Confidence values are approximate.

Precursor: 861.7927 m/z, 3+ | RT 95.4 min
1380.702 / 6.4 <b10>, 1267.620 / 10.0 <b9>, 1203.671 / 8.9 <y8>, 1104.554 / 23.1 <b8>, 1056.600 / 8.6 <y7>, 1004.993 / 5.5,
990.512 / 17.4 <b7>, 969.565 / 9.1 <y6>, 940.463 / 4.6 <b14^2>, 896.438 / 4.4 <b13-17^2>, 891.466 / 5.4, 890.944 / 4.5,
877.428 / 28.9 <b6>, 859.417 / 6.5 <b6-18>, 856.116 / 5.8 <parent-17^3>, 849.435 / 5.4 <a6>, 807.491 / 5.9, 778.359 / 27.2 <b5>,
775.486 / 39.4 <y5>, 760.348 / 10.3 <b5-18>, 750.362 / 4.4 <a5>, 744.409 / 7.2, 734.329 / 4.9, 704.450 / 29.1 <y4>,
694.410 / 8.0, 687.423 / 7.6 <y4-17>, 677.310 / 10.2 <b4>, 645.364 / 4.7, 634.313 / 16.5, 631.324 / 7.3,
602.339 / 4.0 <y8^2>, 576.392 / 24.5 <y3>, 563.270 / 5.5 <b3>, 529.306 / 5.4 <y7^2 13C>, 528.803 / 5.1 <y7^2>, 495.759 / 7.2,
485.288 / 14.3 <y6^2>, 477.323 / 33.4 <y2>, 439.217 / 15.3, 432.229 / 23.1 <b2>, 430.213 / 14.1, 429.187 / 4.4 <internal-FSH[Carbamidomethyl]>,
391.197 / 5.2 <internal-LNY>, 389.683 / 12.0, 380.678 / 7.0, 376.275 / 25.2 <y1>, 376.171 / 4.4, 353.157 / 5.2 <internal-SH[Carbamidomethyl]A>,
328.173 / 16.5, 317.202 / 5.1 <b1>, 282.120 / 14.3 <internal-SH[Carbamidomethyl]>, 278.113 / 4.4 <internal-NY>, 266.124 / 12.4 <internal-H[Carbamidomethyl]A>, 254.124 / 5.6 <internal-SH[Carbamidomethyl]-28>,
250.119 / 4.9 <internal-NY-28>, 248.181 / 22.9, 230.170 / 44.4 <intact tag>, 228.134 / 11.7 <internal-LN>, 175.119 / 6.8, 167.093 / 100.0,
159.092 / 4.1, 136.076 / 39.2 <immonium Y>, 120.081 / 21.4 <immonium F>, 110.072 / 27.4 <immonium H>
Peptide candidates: {"[TMT6plex]-SDMNTVLNYIFSH[Carbamidomethyl]AQVTK[TMT6plex]": "90%"}
PTMs: a TMT 6/10/11-plex tag on the N-terminus, carbamidomethylation on H13 and a TMT 6/10/11-plex tag on K18 | Molecular formula: C109[13C]8H185N27[15N]2O34S | Theoretical neutral mass: 2582.3569 Da | Share of listed intensity explained: 69% | Backbone bonds with an ion: 17 of 17 | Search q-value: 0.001 | Protein match: Acetyl-CoA carboxylase 1 (Acaca, Q5SWU9) | Protein positions: 1018-1035 | Observed mass: 2582.356 Da | Residues the ladder does not order: none

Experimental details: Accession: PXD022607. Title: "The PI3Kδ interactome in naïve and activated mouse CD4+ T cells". The biological material was derived from Mus musculus. Conditions of this sample: material: CD4+ T cell blasts; extract: streptavidin affinity purification; mixed: p110δ-AviTag vs control pull-down, unstimulated vs TCR-stimulated. enzyme=trypsin. The instrument was Q Exactive Plus, and the fragmentation method was HCD.